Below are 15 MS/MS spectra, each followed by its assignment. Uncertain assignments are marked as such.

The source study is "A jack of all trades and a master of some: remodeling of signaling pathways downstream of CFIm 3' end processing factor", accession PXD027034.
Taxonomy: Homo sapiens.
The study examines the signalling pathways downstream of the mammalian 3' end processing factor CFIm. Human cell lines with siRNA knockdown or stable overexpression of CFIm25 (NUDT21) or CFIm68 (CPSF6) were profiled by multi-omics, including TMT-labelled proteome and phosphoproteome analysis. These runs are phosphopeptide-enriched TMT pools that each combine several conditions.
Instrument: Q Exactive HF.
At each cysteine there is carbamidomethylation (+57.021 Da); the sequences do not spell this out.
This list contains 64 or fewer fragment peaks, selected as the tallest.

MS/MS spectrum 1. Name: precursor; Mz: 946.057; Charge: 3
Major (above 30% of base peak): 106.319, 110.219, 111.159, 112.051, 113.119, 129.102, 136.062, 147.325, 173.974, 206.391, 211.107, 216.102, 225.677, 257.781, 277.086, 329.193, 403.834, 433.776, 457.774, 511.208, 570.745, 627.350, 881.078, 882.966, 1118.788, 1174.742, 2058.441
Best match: not identified

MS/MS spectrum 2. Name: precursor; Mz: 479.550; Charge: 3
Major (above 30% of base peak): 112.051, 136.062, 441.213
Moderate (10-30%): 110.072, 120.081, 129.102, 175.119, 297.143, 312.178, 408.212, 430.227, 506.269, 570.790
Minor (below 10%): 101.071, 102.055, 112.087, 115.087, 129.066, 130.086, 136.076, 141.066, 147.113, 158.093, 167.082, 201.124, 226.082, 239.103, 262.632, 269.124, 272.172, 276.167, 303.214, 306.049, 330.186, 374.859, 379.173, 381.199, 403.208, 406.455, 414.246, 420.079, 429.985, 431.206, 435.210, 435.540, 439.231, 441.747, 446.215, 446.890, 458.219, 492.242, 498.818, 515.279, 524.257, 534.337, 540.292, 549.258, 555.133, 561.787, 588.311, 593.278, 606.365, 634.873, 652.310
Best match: no reliable match

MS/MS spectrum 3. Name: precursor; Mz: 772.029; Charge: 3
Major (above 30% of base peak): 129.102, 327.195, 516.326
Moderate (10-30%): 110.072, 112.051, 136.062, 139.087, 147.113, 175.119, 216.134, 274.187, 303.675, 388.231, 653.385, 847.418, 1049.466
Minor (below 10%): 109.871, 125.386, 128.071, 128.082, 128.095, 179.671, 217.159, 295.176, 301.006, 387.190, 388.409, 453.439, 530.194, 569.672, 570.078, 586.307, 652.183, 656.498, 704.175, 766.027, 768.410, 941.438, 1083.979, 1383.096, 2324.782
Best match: none found

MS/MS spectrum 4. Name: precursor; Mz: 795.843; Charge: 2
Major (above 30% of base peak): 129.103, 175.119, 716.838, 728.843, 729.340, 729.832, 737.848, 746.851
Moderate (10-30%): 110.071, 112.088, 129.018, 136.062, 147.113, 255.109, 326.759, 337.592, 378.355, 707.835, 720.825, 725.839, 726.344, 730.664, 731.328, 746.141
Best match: unknown

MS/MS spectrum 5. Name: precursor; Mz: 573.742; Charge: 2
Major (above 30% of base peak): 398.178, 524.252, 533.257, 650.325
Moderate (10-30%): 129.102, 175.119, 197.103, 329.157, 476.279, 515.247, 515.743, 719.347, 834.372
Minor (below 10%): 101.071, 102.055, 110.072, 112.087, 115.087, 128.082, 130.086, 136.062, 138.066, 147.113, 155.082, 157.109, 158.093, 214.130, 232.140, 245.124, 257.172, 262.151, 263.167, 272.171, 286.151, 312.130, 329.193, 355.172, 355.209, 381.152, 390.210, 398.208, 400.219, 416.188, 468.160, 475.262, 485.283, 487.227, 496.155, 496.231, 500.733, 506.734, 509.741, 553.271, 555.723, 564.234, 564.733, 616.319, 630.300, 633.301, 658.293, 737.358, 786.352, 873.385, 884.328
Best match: no peptide assigned

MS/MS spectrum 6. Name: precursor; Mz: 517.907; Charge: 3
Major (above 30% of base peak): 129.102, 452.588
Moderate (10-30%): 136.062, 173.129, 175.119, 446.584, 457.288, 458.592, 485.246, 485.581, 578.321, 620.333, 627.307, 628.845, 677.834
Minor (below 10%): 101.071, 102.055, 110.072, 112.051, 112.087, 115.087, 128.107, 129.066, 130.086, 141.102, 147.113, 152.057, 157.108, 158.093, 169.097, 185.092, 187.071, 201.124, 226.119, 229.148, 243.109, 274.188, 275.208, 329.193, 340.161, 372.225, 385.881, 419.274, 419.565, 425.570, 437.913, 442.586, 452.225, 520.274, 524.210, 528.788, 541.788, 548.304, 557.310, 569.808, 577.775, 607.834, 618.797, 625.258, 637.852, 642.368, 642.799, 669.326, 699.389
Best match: not identified

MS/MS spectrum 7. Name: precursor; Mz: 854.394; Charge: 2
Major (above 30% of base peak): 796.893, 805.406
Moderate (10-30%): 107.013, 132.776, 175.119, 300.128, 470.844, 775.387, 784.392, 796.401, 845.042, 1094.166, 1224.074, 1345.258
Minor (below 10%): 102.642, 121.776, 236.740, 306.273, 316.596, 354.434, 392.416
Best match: no confident match

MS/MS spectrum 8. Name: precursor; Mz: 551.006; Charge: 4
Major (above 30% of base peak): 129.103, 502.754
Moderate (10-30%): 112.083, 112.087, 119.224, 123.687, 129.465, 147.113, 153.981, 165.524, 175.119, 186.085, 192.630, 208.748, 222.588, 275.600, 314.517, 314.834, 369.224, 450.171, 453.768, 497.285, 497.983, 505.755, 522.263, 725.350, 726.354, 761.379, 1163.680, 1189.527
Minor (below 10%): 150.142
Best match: no peptide assigned

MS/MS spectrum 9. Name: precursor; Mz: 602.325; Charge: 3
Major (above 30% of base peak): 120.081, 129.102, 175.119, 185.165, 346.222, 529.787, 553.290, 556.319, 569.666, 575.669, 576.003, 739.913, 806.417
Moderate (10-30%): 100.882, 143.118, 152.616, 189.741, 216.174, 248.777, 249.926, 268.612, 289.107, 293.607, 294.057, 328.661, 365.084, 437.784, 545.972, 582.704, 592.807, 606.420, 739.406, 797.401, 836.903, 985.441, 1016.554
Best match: unknown

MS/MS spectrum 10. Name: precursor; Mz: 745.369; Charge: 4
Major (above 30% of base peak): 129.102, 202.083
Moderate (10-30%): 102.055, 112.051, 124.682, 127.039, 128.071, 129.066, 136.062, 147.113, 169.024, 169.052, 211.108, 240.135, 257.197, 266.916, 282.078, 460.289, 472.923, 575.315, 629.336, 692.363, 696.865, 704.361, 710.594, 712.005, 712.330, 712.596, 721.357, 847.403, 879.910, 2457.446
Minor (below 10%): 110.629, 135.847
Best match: unidentified

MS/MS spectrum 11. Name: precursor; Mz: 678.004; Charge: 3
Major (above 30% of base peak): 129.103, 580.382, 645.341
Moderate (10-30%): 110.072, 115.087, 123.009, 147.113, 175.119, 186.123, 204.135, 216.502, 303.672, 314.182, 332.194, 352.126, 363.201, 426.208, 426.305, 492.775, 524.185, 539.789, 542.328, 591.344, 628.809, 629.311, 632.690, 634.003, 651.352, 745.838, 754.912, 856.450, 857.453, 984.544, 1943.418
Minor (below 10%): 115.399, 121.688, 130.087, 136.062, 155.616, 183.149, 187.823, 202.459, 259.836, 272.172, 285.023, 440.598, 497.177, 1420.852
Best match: unknown

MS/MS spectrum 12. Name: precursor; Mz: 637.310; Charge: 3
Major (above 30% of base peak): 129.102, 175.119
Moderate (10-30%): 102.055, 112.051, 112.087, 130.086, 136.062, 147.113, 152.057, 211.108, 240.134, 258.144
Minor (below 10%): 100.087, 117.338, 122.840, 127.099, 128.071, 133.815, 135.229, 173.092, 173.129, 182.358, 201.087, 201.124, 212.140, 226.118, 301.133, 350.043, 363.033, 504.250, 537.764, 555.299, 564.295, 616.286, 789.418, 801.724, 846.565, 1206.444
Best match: no confident match

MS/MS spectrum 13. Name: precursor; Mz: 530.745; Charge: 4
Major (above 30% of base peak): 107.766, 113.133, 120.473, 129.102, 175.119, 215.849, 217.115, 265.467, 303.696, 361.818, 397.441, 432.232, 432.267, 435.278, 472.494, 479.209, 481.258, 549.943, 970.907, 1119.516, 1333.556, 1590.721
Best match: no peptide assigned

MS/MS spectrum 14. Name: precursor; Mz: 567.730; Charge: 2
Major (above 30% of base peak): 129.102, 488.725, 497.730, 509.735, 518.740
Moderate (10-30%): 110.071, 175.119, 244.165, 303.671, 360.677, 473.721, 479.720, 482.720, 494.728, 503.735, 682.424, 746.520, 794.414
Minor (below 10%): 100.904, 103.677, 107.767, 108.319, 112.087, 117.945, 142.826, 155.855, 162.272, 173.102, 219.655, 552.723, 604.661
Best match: unknown

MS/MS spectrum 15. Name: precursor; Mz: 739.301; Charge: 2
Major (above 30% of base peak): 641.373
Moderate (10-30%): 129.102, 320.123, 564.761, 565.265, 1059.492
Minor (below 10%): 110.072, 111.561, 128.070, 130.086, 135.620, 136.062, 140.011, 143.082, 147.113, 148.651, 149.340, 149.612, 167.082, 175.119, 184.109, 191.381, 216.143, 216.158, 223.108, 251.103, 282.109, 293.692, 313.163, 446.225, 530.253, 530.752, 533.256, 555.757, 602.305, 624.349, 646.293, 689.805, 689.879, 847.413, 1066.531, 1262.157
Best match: not identified